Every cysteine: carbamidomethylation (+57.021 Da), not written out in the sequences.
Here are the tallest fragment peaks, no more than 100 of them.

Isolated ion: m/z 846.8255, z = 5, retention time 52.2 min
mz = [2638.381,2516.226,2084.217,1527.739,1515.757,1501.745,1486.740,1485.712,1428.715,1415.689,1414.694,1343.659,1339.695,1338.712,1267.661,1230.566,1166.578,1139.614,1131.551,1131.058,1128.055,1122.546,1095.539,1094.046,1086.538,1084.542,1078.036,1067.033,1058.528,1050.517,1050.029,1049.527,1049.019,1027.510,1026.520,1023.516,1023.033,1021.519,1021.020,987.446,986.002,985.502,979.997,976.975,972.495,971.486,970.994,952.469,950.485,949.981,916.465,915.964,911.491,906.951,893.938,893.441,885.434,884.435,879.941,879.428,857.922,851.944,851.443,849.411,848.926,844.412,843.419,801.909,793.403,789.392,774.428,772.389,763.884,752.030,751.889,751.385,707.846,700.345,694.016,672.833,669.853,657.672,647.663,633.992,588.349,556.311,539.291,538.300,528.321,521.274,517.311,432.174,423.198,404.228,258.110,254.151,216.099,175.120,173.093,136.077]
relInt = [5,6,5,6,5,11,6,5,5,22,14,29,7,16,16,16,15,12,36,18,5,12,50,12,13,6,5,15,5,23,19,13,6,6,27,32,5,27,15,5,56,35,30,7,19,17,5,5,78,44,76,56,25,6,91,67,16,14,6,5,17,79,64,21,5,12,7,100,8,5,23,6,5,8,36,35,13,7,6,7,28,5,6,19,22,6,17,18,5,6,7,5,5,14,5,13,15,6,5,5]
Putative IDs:
- ATVNGLPEKDRETDTSALAAGSSQEVTYAQLDHWALTQR: 99%
PTMs: none
Mass error: +6.8 ppm
Backbone bonds with an ion: 25 of 38
Residues the ladder does not order: A1-T2, V3-L6, P7-D14, T15-S16, T37-Q38
Fragment matches: y1 at 175.120; y3 at 404.228; y4 at 517.311; y5 at 588.349; y6 at 774.428; y7 at 911.491; y8 at 1026.520; y9 at 1139.614; y10 at 1267.661; y11 at 1338.712; y11++ at 669.853; y12++ at 751.385; y13++ at 801.909; y14++ at 851.443; y15++ at 915.964; y16++ at 979.997; y17++ at 1023.516; y18++ at 1067.033; y19++ at 1095.539; y20++ at 1131.058; y21++ at 1166.578; b2 at 173.093; b6 at 556.311; b14++ at 763.884; b16++ at 857.922; b17++ at 893.441; b18++ at 949.981; b19++ at 985.502; b20++ at 1021.020; b21++ at 1049.527; y13-NH3++ at 793.403; y16-H2O++ at 970.994; y16-NH3++ at 971.486; y19-H2O++ at 1086.538; y20-NH3++ at 1122.546; b3-H2O at 254.151; b6-H2O at 538.300; b6-NH3 at 539.291; b16-NH3++ at 849.411; b17-H2O++ at 884.435; b22-NH3++ at 1084.542; b23-NH3++ at 1128.055; a6 at 528.321; precursor-NH3^5 at 843.419; int SQ at 216.099; int QE at 258.110; int SSQE at 432.174; imm Y at 136.077; y12++ M+1 at 751.889; y14++ M+1 at 851.944; b17++ M+1 at 893.938; y15++ M+1 at 916.465; b18++ M+1 at 950.485; b19++ M+1 at 986.002; b20++ M+1 at 1021.519; b21++ M+1 at 1050.029; y20++ M+1 at 1131.551

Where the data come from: Species: Homo sapiens. The proteins had been digested by trypsin. Frag. method: HCD.